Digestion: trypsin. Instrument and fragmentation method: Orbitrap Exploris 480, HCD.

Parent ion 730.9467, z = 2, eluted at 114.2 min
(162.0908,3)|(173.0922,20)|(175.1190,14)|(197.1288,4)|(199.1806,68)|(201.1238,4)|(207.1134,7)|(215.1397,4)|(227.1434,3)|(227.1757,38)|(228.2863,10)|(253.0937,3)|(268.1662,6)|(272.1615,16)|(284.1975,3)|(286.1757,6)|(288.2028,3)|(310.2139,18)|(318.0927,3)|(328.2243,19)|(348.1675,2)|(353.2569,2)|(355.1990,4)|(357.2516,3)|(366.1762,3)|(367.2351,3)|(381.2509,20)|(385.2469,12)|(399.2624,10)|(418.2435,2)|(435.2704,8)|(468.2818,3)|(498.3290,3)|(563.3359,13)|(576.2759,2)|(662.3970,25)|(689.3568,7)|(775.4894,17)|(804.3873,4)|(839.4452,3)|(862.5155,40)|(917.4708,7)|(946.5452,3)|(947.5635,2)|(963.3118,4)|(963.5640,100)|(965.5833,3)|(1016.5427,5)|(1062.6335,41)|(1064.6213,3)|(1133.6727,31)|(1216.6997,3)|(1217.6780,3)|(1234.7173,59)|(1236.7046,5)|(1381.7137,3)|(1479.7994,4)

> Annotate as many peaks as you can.
175.1190 -> y1 +R | 288.2028 -> y2 +L | 435.2704 -> y3 +F | 563.3359 -> y4 +Q | 662.3970 -> y5 +V | 775.4894 -> y6 +L | 862.5155 -> y7 +S | 963.5640 -> y8 +T | 1062.6335 -> y9 +V | 1133.6727 -> y10 +A | 1234.7173 -> y11 +T | 227.1757 -> b2 +LI | 328.2243 -> b3 +T | 399.2624 -> b4 +A | 498.3290 -> b5 +V | 418.2435 -> y3-NH3 | 946.5452 -> y8-NH3 | 1216.6997 -> y11-H2O | 1217.6780 -> y11-NH3 | 310.2139 -> b3-H2O | 381.2509 -> b4-H2O | 199.1806 -> a2 | 173.0922 -> TA internal | 197.1288 -> IT-H2O internal | 201.1238 -> VT internal | 215.1397 -> IT internal | 268.1662 -> ITA-H2O internal | 272.1615 -> TAV internal | 286.1757 -> ITA internal | 385.2469 -> ITAV internal

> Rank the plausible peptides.
1. LITAVTSLVQFLR - confident

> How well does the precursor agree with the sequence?
The calculated m/z equals 730.9454; accordingly, the error equals +1.8 ppm.